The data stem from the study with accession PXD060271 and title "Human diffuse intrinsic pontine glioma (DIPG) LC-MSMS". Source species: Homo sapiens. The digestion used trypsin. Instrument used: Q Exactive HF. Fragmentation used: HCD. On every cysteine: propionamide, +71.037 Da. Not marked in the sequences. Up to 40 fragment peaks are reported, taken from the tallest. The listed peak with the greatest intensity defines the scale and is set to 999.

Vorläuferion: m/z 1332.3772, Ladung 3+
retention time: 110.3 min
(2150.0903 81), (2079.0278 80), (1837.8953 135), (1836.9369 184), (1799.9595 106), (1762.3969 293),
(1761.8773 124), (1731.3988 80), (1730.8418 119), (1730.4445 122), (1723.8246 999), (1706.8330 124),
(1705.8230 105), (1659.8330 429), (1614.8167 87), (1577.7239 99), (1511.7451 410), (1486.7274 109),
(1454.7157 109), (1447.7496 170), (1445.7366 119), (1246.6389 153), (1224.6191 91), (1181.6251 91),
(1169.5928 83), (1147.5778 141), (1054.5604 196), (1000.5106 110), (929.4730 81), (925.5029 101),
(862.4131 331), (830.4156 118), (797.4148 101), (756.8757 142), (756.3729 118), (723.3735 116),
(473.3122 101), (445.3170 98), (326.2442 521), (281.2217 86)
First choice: VLIFPVVQQFTEAFVQALQIPDGPTSDSGFKM[Oxidation]EVLK
Posterior probability: 0.60
Neutral mass: 3994.110 Da
Peaks accounted for: {"326.24": "b3", "445.32": "a4", "473.31": "b4", "756.37": "y14²⁺", "756.88": "y14²⁺ 13C", "830.42": "y16-CH4SO²⁺", "862.41": "y16²⁺", "1054.56": "y9", "1169.59": "y10", "1447.75": "y14-CH4SO", "1454.72": "y13", "1511.75": "y14", "1659.83": "y16-CH4SO", "1705.82": "y16-H2O", "1706.83": "y16-H2O 13C", "1723.82": "y16", "1761.88": "y32²⁺"}